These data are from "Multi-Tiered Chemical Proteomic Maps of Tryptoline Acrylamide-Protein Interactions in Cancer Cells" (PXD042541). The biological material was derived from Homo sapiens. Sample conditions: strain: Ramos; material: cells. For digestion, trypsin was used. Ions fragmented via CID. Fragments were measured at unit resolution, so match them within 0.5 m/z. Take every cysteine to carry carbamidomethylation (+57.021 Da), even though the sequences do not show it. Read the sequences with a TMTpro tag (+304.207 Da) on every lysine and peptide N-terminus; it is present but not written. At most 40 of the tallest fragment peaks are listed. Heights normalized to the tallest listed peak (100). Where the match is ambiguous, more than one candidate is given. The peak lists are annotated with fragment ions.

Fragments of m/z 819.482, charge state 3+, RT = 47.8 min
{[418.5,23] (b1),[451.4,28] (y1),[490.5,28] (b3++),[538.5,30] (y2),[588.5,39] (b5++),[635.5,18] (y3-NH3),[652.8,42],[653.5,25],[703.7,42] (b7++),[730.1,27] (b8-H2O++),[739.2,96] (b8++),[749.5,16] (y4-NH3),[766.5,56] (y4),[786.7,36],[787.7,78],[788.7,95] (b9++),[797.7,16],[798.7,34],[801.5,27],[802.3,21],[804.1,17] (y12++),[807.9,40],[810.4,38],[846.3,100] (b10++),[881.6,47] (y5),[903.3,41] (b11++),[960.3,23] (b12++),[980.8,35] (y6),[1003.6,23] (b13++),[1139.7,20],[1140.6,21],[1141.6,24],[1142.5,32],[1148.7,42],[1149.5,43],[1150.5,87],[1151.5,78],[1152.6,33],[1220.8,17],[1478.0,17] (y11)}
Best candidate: LKEPVETAVDNNSK 0.99
Molecular formula: C89[13C]21H185N21[15N]6O34
Calculated mass: 2455.4104 Da
Matched intensity: 51%
Cleavages seen: 11 of 13
Protein: Anamorsin (CIAPIN1, Q6FI81)
Position in protein: 95-108
Protein's organism: Homo sapiens
Observed mass: 2455.424 Da
Cleavage: one end was not made by the enzyme